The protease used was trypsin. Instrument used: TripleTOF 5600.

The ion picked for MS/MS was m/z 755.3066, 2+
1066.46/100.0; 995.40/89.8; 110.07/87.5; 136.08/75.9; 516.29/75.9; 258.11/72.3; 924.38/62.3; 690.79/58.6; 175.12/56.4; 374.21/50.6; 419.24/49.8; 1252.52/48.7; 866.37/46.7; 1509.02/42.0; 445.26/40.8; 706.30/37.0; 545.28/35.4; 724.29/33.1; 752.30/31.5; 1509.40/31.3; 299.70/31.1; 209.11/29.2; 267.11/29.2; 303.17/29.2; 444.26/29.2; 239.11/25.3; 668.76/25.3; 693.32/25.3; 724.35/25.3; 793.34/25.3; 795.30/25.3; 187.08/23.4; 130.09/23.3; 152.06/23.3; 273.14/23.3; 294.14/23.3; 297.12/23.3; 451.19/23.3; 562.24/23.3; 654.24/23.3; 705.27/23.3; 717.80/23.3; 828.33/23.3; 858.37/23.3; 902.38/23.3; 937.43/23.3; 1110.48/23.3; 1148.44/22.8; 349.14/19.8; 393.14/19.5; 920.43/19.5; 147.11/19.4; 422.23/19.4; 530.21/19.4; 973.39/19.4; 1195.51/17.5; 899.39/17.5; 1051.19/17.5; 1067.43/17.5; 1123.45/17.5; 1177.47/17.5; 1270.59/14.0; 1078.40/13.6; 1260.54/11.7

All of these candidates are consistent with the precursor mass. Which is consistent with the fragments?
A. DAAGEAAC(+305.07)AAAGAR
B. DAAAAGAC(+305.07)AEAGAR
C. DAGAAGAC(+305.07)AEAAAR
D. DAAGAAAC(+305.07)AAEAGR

A; DAAGEAAC(+305.07)AAAGAR.

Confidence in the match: 90%
Peak annotations: 1066.46 (y9), 995.40 (y8), 516.29 (y6), 258.11 (b3), 924.38 (y7), 175.12 (y1), 374.21 (y4), 1252.52 (y11), 445.26 (y5), 297.12 (b4-H2O), 1195.51 (y10), 1177.47 (y10-H2O)